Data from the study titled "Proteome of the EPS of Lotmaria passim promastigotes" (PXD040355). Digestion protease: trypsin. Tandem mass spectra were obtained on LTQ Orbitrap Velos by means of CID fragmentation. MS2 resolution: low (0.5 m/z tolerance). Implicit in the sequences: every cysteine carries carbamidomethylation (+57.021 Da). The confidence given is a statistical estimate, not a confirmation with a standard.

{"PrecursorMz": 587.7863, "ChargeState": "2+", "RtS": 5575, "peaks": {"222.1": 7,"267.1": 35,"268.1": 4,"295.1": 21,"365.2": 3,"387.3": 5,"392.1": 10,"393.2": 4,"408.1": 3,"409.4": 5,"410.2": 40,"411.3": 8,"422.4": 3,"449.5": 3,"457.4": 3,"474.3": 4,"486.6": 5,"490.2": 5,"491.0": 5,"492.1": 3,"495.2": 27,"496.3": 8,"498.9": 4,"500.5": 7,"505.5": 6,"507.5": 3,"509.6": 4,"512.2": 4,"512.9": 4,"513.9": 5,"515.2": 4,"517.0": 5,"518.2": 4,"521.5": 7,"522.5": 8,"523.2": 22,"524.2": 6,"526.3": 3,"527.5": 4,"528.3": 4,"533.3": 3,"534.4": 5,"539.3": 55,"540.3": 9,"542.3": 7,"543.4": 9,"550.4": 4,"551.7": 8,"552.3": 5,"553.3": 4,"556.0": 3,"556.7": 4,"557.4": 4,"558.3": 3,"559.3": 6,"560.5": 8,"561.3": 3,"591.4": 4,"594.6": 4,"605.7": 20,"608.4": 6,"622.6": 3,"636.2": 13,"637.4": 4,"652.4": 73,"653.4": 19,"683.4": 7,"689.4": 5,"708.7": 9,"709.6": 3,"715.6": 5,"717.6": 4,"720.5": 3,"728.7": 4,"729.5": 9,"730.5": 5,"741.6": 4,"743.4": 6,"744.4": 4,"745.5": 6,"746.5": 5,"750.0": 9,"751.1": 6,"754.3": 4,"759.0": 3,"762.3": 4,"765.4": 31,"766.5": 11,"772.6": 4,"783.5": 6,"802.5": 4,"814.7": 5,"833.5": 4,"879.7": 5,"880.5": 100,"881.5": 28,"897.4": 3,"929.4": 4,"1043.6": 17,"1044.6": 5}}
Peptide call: MYDILFNMK
Certainty: 0.99
Mods: none
Elemental formula: C54H83N11O14S2
Monoisotopic mass: 1173.5562 Da
Matched intensity: 58%
Bonds covered: 6 of 8
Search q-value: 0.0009
Neutral mass: 1173.558 Da
Residues the ladder does not order: F6-N7, M8-K9
What each peak is: 539.3 y4 | 652.4 y5 | 765.4 y6 | 880.5 y7 | 1043.6 y8 | 295.1 b2 | 410.2 b3 | 523.2 b4 | 636.2 b5 | 897.4 b7 | 267.1 a2 | 495.2 a4 | 392.1 b3-H2O or y3 | 411.3 b3 isotope | 524.2 b4 isotope | 540.3 y4 isotope | 637.4 b5 isotope | 653.4 y5 isotope | 766.5 y6 isotope | 881.5 y7 isotope | 1044.6 y8 isotope